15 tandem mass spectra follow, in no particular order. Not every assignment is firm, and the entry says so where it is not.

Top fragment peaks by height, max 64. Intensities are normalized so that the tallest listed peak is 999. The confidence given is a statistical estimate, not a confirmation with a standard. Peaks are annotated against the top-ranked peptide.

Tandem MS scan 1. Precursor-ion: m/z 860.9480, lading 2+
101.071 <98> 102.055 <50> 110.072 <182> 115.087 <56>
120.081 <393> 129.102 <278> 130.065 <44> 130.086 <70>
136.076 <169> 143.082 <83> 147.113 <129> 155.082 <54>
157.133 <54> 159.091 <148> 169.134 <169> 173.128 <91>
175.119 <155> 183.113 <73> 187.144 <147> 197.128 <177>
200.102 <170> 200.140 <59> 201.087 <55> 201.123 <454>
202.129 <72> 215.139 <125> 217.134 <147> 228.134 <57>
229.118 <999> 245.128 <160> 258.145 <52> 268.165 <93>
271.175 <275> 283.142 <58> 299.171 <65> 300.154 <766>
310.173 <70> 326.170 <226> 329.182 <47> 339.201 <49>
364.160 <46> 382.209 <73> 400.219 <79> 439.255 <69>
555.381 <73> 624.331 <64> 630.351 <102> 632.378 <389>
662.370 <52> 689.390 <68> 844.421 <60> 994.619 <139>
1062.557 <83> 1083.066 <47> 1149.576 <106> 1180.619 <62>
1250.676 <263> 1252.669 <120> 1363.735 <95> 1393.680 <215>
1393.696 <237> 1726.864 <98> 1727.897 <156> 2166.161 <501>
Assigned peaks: 102.055: imm E | 120.081: imm F | 129.102: y(1)-18 | 130.086: y(1)-17 | 147.113: y(1) | 201.123: a(2) | 202.129: a(2) iso1 | 229.118: b(2) | 310.173: b(3)-18 | 662.370: y(6) | 1149.576: y(10) | 1393.696: y(12)
Call: DLVPFMENLSDVTLK
Reliability: 0.90
Molecular formula: C77H125N17O25S | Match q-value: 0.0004 | Protein's organism: Danio rerio

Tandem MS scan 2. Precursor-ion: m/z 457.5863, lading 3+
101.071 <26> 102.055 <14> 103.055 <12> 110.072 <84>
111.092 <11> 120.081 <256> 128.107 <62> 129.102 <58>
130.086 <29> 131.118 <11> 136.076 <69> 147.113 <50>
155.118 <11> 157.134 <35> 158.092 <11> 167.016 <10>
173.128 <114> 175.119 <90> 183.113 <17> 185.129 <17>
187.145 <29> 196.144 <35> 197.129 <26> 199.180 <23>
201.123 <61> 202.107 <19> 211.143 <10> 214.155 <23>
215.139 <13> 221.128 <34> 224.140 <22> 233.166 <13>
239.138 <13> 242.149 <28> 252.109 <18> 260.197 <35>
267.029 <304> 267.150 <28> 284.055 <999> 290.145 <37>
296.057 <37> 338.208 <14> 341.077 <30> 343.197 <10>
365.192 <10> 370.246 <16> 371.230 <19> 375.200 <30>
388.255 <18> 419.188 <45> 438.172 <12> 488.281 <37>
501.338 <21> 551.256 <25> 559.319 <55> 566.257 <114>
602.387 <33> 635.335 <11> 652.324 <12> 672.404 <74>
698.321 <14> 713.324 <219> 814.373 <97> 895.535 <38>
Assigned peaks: 101.071: imm Q | 110.072: imm H | 120.081: imm F | 129.102: y(1)-18 | 130.086: y(1)-17 | 147.113: y(1) | 260.197: y(2) | 365.192: b(3) | 370.246: y(3)-18 | 371.230: y(3)-17 | 388.255: y(3) | 501.338: y(4) | 551.256: b(5) | 602.387: y(5) | 698.321: b(6)
Call: INHADFATIQLK
Reliability: 0.99
Molecular formula: C62H99N17O18 | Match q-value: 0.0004 | Protein's organism: Danio rerio

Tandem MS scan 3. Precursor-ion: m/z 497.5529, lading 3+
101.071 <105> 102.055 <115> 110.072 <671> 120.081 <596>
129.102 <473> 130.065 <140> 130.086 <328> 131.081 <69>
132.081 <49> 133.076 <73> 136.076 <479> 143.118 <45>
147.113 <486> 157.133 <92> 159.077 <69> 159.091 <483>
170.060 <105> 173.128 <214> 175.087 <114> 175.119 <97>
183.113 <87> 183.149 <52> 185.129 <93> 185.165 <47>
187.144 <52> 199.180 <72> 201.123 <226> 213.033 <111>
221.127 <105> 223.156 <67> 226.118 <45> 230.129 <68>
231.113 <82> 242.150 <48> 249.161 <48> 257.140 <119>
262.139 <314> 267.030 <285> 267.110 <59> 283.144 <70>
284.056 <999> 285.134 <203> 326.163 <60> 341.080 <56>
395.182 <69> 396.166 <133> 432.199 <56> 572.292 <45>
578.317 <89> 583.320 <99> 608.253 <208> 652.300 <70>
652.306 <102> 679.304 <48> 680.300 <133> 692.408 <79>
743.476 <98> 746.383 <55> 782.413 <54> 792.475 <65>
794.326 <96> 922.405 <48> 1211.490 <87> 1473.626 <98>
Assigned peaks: 101.071: a(1) | 110.072: imm H | 120.081: imm F | 129.102: y(1)-18 | 130.086: y(1)-17 | 147.113: y(1) | 159.091: imm W | 262.139: y(2) | 267.110: y(5)-18^2+ | 395.182: b(3)-18 | 396.166: b(3)-17 | 432.199: FHF internal | 608.253: y(6) | 679.304: b(5)-18 | 680.300: b(5)-17 | 794.326: y(7) | 922.405: b(7)-18 | 1211.490: b(10)-18
Call: QFHFHWGSSDDK
Reliability: 0.90
Molecular formula: C68H87N19O20 | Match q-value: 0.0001 | Protein's organism: Danio rerio

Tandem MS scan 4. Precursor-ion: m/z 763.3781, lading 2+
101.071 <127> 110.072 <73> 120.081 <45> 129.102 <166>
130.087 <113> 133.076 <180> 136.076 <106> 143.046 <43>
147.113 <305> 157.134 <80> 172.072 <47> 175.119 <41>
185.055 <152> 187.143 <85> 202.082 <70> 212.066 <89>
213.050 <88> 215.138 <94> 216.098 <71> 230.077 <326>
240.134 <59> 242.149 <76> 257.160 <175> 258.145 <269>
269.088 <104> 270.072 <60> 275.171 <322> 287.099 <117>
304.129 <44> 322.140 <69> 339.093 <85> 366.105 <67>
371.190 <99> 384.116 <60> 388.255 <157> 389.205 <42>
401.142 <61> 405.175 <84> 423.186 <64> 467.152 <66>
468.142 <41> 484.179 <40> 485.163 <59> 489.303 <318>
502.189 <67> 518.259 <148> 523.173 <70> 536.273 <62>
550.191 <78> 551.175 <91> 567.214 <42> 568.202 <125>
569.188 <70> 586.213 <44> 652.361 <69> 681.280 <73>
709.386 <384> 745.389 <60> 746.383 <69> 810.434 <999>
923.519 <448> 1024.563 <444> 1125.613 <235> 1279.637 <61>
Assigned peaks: 101.071: imm Q | 129.102: y(1)-18 | 130.087: y(1)-17 | 136.076: imm Y | 147.113: y(1) | 172.072: NG internal | 187.143: TI-28 internal | 202.082: a(2) | 212.066: b(2)-18 | 213.050: b(2)-17 | 215.138: TI internal | 216.098: NT internal | 230.077: b(2) | 242.149: IQ internal | 257.160: y(2)-18 | 258.145: y(2)-17 | 269.088: b(3)-18 | 270.072: b(3)-17 | 275.171: y(2) | 287.099: b(3) | 304.129: TGY-18 internal | 322.140: TGY internal | 384.116: b(4)-17 | 388.255: y(3) | 401.142: b(4) | 423.186: TGYT internal | 484.179: b(5)-18 | 485.163: b(5)-17 | 489.303: y(4) | 502.189: b(5) | 586.213: b(6)-17 | 652.361: y(5) | 709.386: y(6) | 810.434: y(7) | 923.519: y(8) | 1024.563: y(9) | 1125.613: y(10)
Call: DNGNTTITGYTIQK
Reliability: 0.99
Molecular formula: C64H104N18O25 | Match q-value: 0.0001 | Protein's organism: Danio rerio

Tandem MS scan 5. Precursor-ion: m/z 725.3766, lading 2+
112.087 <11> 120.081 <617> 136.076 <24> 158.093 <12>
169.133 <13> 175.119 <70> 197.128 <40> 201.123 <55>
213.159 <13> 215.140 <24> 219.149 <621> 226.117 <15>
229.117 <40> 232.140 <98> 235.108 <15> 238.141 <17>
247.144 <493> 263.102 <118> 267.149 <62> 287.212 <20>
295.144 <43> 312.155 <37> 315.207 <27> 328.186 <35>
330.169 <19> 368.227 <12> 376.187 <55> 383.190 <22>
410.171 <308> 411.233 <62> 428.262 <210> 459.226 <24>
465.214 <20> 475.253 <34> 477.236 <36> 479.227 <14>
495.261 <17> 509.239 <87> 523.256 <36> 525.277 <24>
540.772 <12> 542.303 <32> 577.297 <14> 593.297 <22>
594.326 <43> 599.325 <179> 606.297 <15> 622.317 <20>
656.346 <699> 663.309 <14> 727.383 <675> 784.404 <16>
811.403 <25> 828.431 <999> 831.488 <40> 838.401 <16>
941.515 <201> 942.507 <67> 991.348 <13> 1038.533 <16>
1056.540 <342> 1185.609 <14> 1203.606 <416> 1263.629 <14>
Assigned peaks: 112.087: imm R-17 | 120.081: imm F | 158.093: y(1)-17 | 169.133: PV-28 internal | 175.119: y(1) | 197.128: PV internal | 201.123: DL-28 internal | 215.140: LT internal | 219.149: a(2) | 229.117: DL internal | 232.140: y(2) | 235.108: FD-28 internal | 247.144: b(2) | 263.102: FD internal | 267.149: FF-28 internal | 295.144: FF internal | 376.187: FDL internal | 410.171: FFD internal | 411.233: y(4)-17 | 428.262: y(4) | 477.236: FDLT internal | 509.239: b(4) | 523.256: FFDL internal | 525.277: y(5)-17 | 542.303: y(5) | 593.297: y(12)-18^2+ | 594.326: a(5) | 599.325: y(6) | 622.317: b(5) | 656.346: y(7) | 727.383: y(8) | 811.403: y(9)-17 | 828.431: y(9) | 941.515: y(10) | 1038.533: y(11)-18 | 1056.540: y(11) | 1185.609: y(12)-18 | 1203.606: y(12)
Call: VFFDLTAGGNPVGR
Reliability: 0.99
Molecular formula: C66H100N18O19 | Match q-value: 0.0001 | Protein's organism: Danio rerio

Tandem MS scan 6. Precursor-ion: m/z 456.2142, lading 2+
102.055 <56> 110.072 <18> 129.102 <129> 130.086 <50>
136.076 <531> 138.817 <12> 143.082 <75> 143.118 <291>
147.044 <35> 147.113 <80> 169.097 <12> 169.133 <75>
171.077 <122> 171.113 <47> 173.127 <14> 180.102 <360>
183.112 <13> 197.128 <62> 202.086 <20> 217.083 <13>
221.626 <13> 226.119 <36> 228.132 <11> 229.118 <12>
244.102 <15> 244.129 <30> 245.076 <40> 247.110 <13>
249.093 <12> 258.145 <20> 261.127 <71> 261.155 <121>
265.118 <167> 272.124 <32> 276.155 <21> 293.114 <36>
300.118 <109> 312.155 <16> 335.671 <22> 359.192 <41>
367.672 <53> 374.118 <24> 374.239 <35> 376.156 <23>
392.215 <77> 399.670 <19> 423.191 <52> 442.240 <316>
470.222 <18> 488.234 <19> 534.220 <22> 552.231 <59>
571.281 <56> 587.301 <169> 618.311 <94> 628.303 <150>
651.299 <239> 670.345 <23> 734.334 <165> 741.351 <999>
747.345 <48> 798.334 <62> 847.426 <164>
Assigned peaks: 102.055: imm E | 129.102: y(1)-18 | 130.086: y(1)-17 | 147.113: y(1) | 197.128: b(2)-64 | 258.145: y(2)-18 | 261.127: b(2) | 276.155: y(2) | 359.192: y(3)-64 | 367.672: y(6)-64^2+ | 399.670: y(6)^2+ | 423.191: y(3) | 488.234: y(4)-64 | 534.220: y(4)-18 | 552.231: y(4) | 587.301: y(5)-64 | 651.299: y(5) | 734.334: y(6)-64 | 798.334: y(6)
Call: LM[+15.9949]VEM[+15.9949]EK
Reliability: 0.90
Molecular formula: C37H66N8O14S2 | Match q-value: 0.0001

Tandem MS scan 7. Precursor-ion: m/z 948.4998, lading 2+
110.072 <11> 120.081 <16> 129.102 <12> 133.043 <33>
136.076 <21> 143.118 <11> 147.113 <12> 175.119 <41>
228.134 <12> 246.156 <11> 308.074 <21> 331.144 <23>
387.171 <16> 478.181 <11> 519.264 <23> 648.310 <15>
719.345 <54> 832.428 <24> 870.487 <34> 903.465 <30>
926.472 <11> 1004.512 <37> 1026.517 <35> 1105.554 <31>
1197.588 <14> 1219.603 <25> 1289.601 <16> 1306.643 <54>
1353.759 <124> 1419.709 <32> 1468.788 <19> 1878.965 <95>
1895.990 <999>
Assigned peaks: 175.119: y(1) | 870.487: y(8) | 1026.517: b(9) | 1197.588: b(11) | 1353.759: y(12) | 1468.788: y(13) | 1895.990: precursor
Call: NALEDVRLDGNPINLSR
Reliability: 0.90
Molecular formula: C79H134N26O28 | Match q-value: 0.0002 | Protein's organism: Danio rerio

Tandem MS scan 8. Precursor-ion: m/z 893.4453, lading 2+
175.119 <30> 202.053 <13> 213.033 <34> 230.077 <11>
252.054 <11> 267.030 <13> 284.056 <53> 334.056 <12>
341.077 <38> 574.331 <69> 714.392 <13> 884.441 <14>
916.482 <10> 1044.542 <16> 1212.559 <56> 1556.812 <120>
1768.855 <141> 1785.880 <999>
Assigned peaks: 175.119: y(1) | 230.077: b(2) | 574.331: y(5) | 714.392: y(12)^2+ | 884.441: precursor-18^2+ | 916.482: y(8) | 1044.542: y(9) | 1212.559: b(10) | 1556.812: y(13) | 1785.880: precursor
Call: NDENIRQINDLSAQR
Reliability: 0.30
Also possible: NDENLRQLNDLSAQR (0.30); NDENLRQINDLSAQR (0.30)
I/L variants: identical fragment masses.

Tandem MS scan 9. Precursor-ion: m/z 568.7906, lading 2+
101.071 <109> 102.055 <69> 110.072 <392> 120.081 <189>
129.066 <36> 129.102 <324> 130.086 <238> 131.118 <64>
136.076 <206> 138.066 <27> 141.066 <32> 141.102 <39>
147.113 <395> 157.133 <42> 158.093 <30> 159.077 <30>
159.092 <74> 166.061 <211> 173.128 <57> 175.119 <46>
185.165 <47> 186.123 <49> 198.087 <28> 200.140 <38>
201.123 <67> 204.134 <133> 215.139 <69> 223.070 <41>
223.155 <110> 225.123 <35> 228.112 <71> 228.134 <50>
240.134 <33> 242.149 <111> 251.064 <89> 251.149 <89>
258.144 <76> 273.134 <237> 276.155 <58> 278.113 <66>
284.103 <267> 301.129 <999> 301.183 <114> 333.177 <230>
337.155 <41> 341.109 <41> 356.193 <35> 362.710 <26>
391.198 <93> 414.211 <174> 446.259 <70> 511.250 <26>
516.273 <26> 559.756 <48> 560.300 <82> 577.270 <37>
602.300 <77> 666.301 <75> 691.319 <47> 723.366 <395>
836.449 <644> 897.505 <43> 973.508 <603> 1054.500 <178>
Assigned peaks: 102.055: imm E | 110.072: imm H | 129.102: y(1)-18 | 130.086: y(1)-17 | 136.076: imm Y | 147.113: y(1) | 200.140: NI-28 internal | 223.155: HI-28 internal | 228.134: NI internal | 251.149: HI internal | 258.144: y(2)-18 | 273.134: a(2) | 276.155: y(2) | 278.113: YN internal | 301.129: b(2) | 333.177: y(3) | 337.155: b(5)-18^2+ | 391.198: IYN internal | 414.211: b(3) | 446.259: y(4) | 560.300: y(5) | 577.270: b(4) | 691.319: b(5) | 723.366: y(6) | 836.449: y(7) | 973.508: y(8)
Call: YHIYNIGEK
Reliability: 0.99
Molecular formula: C53H77N13O15 | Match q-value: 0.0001 | Protein's organism: Danio rerio

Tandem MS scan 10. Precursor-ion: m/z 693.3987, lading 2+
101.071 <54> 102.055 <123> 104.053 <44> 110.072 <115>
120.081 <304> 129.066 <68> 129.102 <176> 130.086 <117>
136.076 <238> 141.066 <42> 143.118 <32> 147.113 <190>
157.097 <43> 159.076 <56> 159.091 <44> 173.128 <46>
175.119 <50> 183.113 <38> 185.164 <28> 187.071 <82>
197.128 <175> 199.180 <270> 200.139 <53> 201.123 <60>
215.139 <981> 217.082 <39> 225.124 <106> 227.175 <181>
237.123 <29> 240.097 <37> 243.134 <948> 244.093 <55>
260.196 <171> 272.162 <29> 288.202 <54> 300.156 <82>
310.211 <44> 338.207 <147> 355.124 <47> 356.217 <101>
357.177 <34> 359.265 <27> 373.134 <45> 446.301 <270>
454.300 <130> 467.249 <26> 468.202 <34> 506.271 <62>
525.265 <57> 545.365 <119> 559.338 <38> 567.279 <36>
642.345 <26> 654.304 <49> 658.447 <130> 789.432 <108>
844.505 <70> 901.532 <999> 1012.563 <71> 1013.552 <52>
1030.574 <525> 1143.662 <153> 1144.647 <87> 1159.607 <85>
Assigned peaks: 102.055: a(1) | 129.102: y(1)-18 | 130.086: y(1)-17 | 147.113: y(1) | 159.076: EG-28 internal | 187.071: EG internal | 199.180: LL-28 internal | 215.139: a(2) | 225.124: b(2)-18 | 227.175: LL internal | 243.134: b(2) | 244.093: EGG internal | 260.196: y(2) | 300.156: LEG internal | 338.207: b(3)-18 | 356.217: b(3) | 357.177: LEGG internal | 359.265: y(3) | 373.134: EGGE internal | 446.301: y(4) | 467.249: b(4)-18 | 545.365: y(5) | 658.447: y(6) | 844.505: y(8) | 901.532: y(9) | 1012.563: y(10)-18 | 1013.552: y(10)-17 | 1030.574: y(10) | 1143.662: y(11)
Call: ELLEGGELVSVLK
Reliability: 0.99
Molecular formula: C62H108N14O21 | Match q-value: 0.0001 | Protein's organism: Danio rerio

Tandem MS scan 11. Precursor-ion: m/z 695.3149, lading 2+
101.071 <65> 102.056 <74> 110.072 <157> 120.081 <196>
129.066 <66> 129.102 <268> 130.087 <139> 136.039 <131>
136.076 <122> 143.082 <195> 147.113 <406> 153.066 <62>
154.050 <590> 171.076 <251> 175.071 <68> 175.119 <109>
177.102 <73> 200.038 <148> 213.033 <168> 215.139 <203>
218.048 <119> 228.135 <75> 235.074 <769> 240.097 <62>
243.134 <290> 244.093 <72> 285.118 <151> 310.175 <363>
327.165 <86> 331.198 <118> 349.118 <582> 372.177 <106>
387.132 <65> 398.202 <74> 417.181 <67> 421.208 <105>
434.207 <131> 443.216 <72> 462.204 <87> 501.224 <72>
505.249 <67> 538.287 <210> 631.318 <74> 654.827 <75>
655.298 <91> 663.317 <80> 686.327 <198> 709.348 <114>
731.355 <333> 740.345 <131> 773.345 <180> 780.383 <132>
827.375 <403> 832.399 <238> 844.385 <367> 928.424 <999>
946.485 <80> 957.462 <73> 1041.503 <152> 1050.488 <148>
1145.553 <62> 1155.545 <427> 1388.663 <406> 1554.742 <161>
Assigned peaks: 102.056: imm E | 129.102: y(1)-18 | 130.087: y(1)-17 | 136.076: imm Y | 147.113: y(1) | 171.076: b(2)-64 | 175.071: SS internal | 215.139: LT internal | 228.135: NL internal | 235.074: b(2) | 285.118: b(3)-64 | 310.175: y(2) | 349.118: b(3) | 398.202: b(4)-64 | 421.208: y(3)-18 | 434.207: a(4) | 462.204: b(4) | 538.287: y(4) | 663.317: precursor-64^2+ | 740.345: y(6) | 827.375: y(7) | 928.424: y(8) | 1041.503: y(9) | 1155.545: y(10)
Call: SM[+15.9949]NLTSSDVEYK
Reliability: 0.99
Molecular formula: C57H92N14O24S | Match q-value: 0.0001 | Protein's organism: Danio rerio

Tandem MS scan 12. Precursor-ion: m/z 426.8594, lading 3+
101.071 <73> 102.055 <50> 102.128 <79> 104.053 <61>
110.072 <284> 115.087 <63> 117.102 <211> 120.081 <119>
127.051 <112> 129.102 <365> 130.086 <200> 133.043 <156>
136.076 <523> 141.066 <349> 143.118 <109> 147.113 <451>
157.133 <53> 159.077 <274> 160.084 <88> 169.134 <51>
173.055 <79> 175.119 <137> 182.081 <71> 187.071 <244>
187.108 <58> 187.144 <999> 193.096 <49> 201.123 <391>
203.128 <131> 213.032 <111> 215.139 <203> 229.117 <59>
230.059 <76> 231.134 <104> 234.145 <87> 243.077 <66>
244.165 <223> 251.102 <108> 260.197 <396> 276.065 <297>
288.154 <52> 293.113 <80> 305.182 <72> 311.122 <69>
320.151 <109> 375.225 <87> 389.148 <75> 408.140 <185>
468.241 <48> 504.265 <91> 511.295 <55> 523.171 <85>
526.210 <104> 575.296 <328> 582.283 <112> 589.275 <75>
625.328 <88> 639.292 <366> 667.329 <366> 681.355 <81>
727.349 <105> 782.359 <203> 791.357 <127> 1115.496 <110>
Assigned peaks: 104.053: imm M | 110.072: imm H | 129.102: y(1)-18 | 130.086: y(1)-17 | 133.043: imm C(cam) | 147.113: y(1) | 234.145: y(2) | 288.154: y(3)-17 | 305.182: y(3) | 589.275: y(5) | 791.357: y(7) | 1115.496: y(10)-64
Call: VC[+57.0215]DLMAHM[+15.9949]ASK
Reliability: 0.85
Molecular formula: C51H87N15O17S3 | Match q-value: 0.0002 | Protein's organism: Danio rerio

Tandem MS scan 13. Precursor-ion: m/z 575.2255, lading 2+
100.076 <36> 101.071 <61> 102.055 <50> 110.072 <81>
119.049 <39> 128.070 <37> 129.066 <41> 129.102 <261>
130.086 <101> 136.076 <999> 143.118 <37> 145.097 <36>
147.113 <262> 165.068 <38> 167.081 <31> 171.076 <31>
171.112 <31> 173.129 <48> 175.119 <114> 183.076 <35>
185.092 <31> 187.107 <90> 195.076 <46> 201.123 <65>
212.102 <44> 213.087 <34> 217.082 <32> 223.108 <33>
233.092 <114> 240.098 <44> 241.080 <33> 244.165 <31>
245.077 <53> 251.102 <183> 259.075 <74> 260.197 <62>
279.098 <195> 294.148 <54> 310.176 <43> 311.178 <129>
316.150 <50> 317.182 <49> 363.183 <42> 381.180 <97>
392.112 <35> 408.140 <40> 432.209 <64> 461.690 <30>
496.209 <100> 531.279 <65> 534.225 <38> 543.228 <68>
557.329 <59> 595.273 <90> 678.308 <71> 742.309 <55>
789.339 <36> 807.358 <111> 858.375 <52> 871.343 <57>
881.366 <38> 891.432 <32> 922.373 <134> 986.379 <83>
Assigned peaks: 102.055: imm E | 129.102: y(1)-18 | 130.086: y(1)-17 | 136.076: imm Y | 147.113: y(1) | 217.082: DE-28 internal | 245.077: DE internal | 251.102: a(2) | 279.098: b(2) | 294.148: y(2) | 317.182: y(3)-64 | 381.180: y(3) | 392.112: DEM[+15.9949] internal | 408.140: b(3) | 432.209: y(4)-64 | 496.209: y(4) | 531.279: y(5)-64 | 543.228: precursor-64^2+ | 595.273: y(5) | 678.308: y(6)-64 | 742.309: y(6) | 807.358: y(7)-64 | 871.343: y(7) | 986.379: y(8)
Call: YDEM[+15.9949]VDSM[+15.9949]K
Reliability: 0.99
Molecular formula: C46H72N10O20S2 | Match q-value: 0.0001 | Protein's organism: Danio rerio

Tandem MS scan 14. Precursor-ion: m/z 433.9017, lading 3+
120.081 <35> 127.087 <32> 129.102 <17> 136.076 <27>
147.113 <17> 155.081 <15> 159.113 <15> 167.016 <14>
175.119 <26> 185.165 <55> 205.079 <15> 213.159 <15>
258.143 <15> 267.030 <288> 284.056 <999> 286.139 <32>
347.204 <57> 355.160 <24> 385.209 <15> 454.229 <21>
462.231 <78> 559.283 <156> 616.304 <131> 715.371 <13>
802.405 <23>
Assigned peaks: 175.119: y(1) | 185.165: a(2) | 213.159: b(2) | 258.143: GLS internal | 286.139: IDG internal | 347.204: y(3) | 385.209: b(4) | 462.231: y(4) | 559.283: y(5) | 616.304: y(6) | 715.371: y(7) | 802.405: y(8)
Call: VIDGLSVGPDATR
Reliability: 0.99
Molecular formula: C55H94N16O20 | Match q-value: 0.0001 | Protein's organism: Danio rerio

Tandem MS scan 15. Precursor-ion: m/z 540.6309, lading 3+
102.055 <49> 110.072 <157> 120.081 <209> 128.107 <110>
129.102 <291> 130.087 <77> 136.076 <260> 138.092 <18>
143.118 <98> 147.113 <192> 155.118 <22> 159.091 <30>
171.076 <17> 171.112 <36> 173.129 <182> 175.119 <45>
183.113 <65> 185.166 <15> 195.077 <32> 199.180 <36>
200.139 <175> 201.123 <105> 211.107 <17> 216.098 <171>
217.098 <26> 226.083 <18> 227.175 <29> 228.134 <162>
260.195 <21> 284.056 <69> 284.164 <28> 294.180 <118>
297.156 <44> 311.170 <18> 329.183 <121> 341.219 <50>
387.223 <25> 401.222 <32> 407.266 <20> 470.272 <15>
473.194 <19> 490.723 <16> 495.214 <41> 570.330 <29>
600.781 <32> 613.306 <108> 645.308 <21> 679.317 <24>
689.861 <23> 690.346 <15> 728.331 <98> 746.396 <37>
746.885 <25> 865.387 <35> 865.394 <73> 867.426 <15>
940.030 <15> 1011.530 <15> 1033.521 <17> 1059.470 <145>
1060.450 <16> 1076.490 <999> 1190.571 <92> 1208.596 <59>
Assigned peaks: 102.055: imm E | 110.072: imm H | 120.081: imm F | 129.102: y(1)-18 | 130.087: y(1)-17 | 136.076: imm Y | 147.113: y(1) | 294.180: y(2) | 407.266: y(3) | 570.330: y(4) | 689.861: y(12)^2+ | 746.396: y(13)^2+ | 1208.596: y(10)
Call: KLGLHEEGSVYIFK
Reliability: 0.99
Molecular formula: C76H118N18O21 | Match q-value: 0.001 | Protein's organism: Danio rerio

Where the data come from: Source organism: Danio rerio. Cleaved with trypsin. The instrument was Q Exactive. The peak lists were processed by MaxQuant, which moves fragments of known charge to their 1+ m/z.